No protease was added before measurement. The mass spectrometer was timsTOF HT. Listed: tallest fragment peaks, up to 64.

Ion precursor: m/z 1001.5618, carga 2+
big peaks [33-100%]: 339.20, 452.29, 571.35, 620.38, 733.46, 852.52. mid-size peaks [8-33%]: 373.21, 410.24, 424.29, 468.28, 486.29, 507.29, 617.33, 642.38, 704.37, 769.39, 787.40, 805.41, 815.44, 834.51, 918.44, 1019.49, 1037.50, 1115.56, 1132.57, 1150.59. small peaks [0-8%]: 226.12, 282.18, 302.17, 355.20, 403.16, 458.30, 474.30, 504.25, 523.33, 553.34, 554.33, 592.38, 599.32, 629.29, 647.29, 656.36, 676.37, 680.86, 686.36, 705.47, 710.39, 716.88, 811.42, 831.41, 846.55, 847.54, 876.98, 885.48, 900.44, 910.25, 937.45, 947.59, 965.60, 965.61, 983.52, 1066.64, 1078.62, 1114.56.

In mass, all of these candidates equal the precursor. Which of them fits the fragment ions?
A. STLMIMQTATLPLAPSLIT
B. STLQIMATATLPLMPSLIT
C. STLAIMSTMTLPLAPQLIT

Choice C, STLAIMSTMTLPLAPQLIT. A count of matched b and y ions gives 2 for A, 1 for B and 14 for C.

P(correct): 90%
Interpreted peaks:
474.30: y4
571.35: y5
642.38: y6
852.52: y8
965.60: y9
1066.64: y10
302.17: b3
373.21: b4
486.29: b5
617.33: b6
704.37: b7
805.41: b8
1037.50: b10
1150.59: b11
553.34: y5-H2O
554.33: y5-NH3
834.51: y8-H2O
947.59: y9-H2O
355.20: b4-H2O
468.28: b5-H2O
599.32: b6-H2O
686.36: b7-H2O
787.40: b8-H2O
918.44: b9-H2O
1019.49: b10-H2O
1132.57: b11-H2O
458.30: a5
676.37: a7
226.12: internal PQ
339.20: internal PQL
410.24: internal LAPQ
452.29: internal PQLI
507.29: internal PLAPQ
620.38: internal PLAPQL